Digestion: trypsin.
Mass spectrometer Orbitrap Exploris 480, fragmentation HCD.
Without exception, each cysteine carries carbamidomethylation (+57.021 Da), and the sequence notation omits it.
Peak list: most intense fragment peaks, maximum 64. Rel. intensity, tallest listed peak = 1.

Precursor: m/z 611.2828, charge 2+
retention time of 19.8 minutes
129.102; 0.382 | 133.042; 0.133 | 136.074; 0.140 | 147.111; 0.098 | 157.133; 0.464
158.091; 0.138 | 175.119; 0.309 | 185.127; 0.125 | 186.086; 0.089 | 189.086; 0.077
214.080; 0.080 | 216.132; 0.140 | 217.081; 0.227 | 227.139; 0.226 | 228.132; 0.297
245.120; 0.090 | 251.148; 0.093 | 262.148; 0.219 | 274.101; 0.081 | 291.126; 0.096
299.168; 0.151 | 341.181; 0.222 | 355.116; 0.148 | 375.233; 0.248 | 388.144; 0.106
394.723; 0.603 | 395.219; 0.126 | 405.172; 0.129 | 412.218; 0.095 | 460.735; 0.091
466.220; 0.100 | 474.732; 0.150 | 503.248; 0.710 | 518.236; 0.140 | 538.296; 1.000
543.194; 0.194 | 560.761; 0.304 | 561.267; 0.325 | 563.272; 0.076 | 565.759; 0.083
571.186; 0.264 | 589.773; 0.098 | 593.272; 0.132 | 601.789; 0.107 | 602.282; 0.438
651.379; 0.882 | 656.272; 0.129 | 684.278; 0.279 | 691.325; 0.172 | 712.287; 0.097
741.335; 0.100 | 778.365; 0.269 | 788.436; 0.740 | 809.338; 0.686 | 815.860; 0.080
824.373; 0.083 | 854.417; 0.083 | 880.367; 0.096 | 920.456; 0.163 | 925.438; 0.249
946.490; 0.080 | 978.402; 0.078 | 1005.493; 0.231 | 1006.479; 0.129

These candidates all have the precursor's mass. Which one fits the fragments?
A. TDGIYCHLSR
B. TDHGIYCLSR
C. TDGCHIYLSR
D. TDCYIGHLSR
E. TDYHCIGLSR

C fits best. Matched ions (b and y): 9 for A, 7 for B, 15 for C, 7 for D and 7 for E.

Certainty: 90%
Explained peaks:
133.042  C(cam) immonium
136.074  Y immonium
158.091  y1-NH3
175.119  y1
189.086  a2
217.081  b2
245.120  y2-NH3
251.148  int HI
262.148  y2
274.101  b3
355.116  int GCH
375.233  y3
394.723  y6++
466.220  y7-NH3++
474.732  y7++
503.248  y8++
538.296  y4
543.194  a5
560.761  y9++
561.267  y9++ isotope
571.186  b5
602.282  p-H2O++
651.379  y5
684.278  b6
788.436  y6
1005.493  y8